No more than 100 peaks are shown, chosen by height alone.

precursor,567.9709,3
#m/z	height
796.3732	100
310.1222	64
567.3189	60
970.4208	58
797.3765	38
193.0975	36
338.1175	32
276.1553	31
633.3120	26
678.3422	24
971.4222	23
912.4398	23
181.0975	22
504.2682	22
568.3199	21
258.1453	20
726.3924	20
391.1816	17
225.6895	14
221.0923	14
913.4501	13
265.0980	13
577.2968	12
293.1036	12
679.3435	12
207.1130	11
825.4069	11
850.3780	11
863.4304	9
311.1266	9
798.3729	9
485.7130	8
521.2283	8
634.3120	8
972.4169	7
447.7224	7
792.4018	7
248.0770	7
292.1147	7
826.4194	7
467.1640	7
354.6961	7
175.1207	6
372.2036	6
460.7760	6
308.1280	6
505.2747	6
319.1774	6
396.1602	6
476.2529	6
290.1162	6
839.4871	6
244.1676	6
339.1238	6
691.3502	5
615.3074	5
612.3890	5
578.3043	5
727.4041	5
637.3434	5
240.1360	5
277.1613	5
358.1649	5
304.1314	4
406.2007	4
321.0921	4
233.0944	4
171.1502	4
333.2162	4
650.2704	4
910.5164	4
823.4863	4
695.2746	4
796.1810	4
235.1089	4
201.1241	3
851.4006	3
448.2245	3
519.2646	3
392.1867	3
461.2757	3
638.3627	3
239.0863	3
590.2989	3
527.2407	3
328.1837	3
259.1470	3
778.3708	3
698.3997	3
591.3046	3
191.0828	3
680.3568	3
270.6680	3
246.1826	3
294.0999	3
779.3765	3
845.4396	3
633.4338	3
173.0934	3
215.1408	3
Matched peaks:
244.1676: y2 +PK
519.2646: y5 +MGS
590.2989: y6 +A
691.3502: y7 +T
792.4018: y8 +T
863.4304: y9 +A
372.2036: b3 +RSQ
328.1837: b6 2+ +PVS
726.3924: b7 +A
839.4871: b8 +I
910.5164: b9 +A
845.4396: y9-H2O
276.1553: b5-NH3 2+
637.3434: b6-H2O
319.1774: b6-H2O 2+
354.6961: b7-H2O 2+
698.3997: a7
Sequence: RSQPVSAIATTAMGSPK 90%
Modified residues: none | Theoretical neutral mass: 1700.8880 Da | Intensity explained: 12% | Bond coverage: 9 of 16 | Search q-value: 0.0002 | Protein: Tenascin (Tnc, Q80YX1) | Taxon: Mus musculus | Neutral mass: 1700.891 Da | Residues whose order the peaks leave open: R1-Q3, P4-S6, M13-S15, P16-K17

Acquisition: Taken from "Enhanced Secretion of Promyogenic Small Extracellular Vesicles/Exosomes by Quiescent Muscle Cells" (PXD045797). Sample from Mus musculus. The sample: strain: C2C12A2 myoblast subclone; material: small extracellular vesicles (exosomes) from culture supernatant; extract: ultracentrifugation exosome pellet, SDS-PAGE in-gel trypsin digest. Proteolysis: trypsin. Setup: Orbitrap Exploris 240, HCD.